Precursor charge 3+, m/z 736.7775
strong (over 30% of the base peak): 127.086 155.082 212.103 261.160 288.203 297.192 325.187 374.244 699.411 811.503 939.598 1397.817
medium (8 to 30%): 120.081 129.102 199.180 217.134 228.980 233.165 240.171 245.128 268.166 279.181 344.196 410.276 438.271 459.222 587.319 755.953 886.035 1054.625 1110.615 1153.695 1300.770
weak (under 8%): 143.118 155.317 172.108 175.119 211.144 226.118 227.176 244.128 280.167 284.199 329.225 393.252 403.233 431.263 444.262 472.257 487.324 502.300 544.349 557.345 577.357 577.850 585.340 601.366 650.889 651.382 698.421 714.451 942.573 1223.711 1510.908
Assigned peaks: y1 +R (175.12); y2 +L (288.20); y3 +D (403.23); y4 +V (502.30); y5 +V (601.37); y6 +I (714.45); y8 +KP (939.60); y9 +D (1054.63); y10 +V (1153.70); y10^2+ (577.36); y11 +F (1300.77); y11^2+ (650.89); y13 +IP (1510.91); y13^2+ (755.95); y15^2+ +FL (886.04); y16^2+ +I (942.57); b2 +GP (155.08); b3 +G (212.10); b4 +I (325.19); b5 +I (438.27); b6 +F (585.34); b7 +L (698.42); b8 +I (811.50); b13 (1397.82); b13^2+ (699.41); a2 (127.09); a4 (297.19); a5 (410.28); a6 (557.35); internal II-CO (199.18); internal IP (211.14); internal PF-CO (217.13); internal II (227.18); internal IF-CO (233.17); internal DK (244.13); internal PF (245.13); internal IF (261.16); internal PGI (268.17); internal GII (284.20); internal PFV (344.20); internal IIF (374.24); internal GIIF (431.26); internal PFVD (459.22); internal PFVDK (587.32); imm F (120.08)
Peptide candidates:
1. GPGIIFLIPFVDKPIVVDLR: confident, 99%
Modifications: none
Mass error: +1.1 ppm
Cleavages seen: 18 of 19
Observed mass: 2207.311 Da
Residues whose order the peaks leave open: G1-P2

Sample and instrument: Cleaved with trypsin. Fragment spectra were generated by HCD and measured on Orbitrap Exploris 480.